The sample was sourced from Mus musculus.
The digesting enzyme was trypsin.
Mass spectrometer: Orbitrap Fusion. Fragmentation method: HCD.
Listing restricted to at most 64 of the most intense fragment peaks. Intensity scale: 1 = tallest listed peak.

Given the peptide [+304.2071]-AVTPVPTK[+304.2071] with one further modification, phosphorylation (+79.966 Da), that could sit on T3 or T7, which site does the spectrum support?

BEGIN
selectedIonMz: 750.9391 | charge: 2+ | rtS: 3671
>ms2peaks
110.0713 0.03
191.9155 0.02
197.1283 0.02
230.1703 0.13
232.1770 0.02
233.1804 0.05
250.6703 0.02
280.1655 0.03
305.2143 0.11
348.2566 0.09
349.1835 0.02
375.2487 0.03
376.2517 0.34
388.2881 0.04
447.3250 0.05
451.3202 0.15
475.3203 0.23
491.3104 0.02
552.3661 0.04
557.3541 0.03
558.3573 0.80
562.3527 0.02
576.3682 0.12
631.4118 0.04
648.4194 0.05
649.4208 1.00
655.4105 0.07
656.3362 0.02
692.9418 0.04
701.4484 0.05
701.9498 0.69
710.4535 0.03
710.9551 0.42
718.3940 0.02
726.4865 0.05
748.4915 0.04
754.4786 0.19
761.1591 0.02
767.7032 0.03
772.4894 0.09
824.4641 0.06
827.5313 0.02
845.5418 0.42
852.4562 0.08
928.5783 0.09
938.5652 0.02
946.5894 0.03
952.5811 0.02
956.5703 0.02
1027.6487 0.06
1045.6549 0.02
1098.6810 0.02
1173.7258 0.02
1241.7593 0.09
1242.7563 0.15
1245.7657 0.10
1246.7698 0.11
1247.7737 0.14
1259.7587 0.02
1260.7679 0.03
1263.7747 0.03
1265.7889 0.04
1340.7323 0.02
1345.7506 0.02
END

y3 at 649.4208, y5 at 845.5418 and b5 at 852.4562 will fit T3 but will not fit T7. The site is T3, that is, [+304.2071]-AVT[+79.9663]PVPTK[+304.2071].

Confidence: 0.99
Annotation:
int PV: 197.13
tag ion: 305.21
a1: 348.26
b1: 376.25
a2: 447.33
y1: 451.32
b2: 475.32
y2: 552.37
b3-H3PO4: 558.36
y3-H2O: 631.41
y3: 649.42
b4-H3PO4: 655.41
b3: 656.34
parent-H3PO4++: 701.95
y4: 748.49
b5-H3PO4: 754.48
a5: 824.46
y5-H2O: 827.53
y5: 845.54
b5: 852.46
y6-H3PO4: 928.58
b7-H3PO4: 952.58
y7-H3PO4: 1027.65